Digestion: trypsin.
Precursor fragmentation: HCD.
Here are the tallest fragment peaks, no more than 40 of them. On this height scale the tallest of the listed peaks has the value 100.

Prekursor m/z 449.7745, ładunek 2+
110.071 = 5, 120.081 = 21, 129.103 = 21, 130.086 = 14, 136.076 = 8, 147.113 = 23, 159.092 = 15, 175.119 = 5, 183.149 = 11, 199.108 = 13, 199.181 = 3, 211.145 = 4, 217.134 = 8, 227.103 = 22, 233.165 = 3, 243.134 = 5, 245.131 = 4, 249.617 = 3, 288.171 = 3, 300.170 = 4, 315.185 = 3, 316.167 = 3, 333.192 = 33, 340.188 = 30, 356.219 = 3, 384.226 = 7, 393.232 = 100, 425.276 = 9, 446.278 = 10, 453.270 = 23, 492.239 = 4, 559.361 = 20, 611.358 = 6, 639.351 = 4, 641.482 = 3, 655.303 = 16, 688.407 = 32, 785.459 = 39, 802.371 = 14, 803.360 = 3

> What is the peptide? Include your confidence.
LPELIWK, almost certain, 99%

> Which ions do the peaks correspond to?
129.103: y1-18, 130.086: y1-17, 147.113: y1, 159.092: Imm-W, 183.149: a2, 199.108: internal-PE-28, 211.145: b2, 227.103: internal-PE, 243.134: internal-EL, 300.170: internal-IW, 315.185: y2-18, 316.167: y2-17, 333.192: y2, 340.188: b3, 356.219: internal-ELI, 384.226: y6-18^2, 393.232: y6^2, 425.276: a4, 446.278: y3, 453.270: b4, 559.361: y4, 639.351: internal-PELIW, 688.407: y5, 785.459: y6

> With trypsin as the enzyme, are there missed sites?
The peptide contains none.